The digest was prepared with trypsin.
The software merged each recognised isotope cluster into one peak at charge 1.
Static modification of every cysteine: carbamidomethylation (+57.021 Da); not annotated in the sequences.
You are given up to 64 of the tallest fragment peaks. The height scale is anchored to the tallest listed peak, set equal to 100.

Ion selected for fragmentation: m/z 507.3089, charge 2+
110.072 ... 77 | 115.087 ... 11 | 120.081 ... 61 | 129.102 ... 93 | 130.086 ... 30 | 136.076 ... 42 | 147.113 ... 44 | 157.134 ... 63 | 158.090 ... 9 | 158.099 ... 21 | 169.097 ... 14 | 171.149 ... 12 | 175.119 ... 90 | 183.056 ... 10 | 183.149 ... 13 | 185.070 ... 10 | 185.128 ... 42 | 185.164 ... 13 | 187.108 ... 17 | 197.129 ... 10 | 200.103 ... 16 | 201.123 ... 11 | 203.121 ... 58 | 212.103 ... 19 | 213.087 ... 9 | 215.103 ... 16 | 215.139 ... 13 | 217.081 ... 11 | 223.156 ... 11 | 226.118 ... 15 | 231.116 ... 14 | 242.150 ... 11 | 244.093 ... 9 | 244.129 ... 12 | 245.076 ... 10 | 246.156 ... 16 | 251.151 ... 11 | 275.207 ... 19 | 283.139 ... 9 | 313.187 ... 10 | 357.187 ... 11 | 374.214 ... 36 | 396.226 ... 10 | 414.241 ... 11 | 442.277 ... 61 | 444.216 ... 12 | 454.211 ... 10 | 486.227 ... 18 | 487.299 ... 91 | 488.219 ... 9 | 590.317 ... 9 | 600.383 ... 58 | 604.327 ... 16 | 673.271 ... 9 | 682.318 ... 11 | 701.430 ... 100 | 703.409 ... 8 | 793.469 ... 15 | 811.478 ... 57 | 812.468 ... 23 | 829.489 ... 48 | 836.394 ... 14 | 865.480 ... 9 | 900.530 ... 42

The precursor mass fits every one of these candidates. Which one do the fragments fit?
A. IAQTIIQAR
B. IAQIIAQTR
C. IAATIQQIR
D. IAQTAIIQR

A, sequence IAQTIIQAR. Matched b and y fragment ions: 10 for A, 6 for B, 4 for C and 8 for D.

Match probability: 0.99
Fragment assignments:
ion	m/z
a2	157.134
y1-NH3	158.090
y1	175.119
b2	185.128
int(TI-H2O)	197.129
int(AQ)	200.103
int(TI)	215.139
int(IQ)	242.150
y2	246.156
b3	313.187
y3-NH3	357.187
y3	374.214
b4-H2O	396.226
y4	487.299
y5	600.383
y6	701.430
y7-H2O	811.478
y7-NH3	812.468
y7	829.489
y8	900.530